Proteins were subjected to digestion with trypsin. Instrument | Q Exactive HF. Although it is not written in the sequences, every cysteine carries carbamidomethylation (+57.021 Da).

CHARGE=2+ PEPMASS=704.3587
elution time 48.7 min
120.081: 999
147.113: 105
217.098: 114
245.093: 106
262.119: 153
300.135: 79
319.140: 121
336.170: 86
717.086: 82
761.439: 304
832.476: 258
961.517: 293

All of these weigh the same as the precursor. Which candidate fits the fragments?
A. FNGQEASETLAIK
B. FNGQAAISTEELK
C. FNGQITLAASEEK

The peptide is FNGQEASETLAIK (A).

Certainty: 0.99
Peak identities: 120.081 F immonium, 147.113 y1, 245.093 b2-NH3, 262.119 b2, 319.140 b3, 761.439 y7, 832.476 y8, 961.517 y9